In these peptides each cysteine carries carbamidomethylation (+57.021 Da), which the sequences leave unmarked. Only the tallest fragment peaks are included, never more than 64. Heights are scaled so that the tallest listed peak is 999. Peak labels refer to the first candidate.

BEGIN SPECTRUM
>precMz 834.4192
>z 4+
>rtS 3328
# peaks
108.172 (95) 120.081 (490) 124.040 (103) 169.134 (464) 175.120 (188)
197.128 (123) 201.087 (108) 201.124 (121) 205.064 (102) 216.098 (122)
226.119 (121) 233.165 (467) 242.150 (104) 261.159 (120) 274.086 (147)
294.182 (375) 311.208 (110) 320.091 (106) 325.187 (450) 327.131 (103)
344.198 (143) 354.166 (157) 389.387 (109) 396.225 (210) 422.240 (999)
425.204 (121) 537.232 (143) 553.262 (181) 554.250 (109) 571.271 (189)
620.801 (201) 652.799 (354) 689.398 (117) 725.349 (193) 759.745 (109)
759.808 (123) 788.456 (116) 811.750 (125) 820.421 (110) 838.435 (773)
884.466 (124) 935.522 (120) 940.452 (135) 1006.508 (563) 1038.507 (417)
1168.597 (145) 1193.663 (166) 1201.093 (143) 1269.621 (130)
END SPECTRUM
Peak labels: 175.120 -> y1; 652.799 -> y11 2+; 940.452 -> y16 2+; 1038.507 -> y18 2+; 242.150 -> b2; 571.271 -> b5; 725.349 -> b7; 838.435 -> b8; 620.801 -> y11-CH4SO 2+; 1006.508 -> y18-CH4SO 2+; 354.166 -> b3-NH3; 425.204 -> b4-NH3; 553.262 -> b5-H2O; 554.250 -> b5-NH3; 820.421 -> b8-H2O; 294.182 -> int PPV; 325.187 -> int PVQ; 344.198 -> int PVF; 422.240 -> int PPVQ; 120.081 -> imm F
Top hit: QLEAEPGLPPVQPVFITVDPERDDVEAM[Oxidation]AR (0.90)
Modified residues: oxidation on M28
Chemical formula: C146H232N38O49S
Monoisotopic mass: 3333.6551 Da
Precursor error: -2.2 ppm
Bonds covered: 8 of 29
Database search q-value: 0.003
From protein: Protein SCO2 homolog, mitochondrial (SCO2, O43819)
Protein positions: 150-179
Taxon: Homo sapiens
Precursor neutral mass: 3333.648 Da

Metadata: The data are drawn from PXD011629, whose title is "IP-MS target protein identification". Conditions of this sample: material: SDS-PAGE gel band of immunoprecipitate; treatment: immunoprecipitation with monoclonal antibody; extract: antibody pull-down, in-gel digest. The proteins were cleaved with trypsin. Fragment ions were generated by HCD.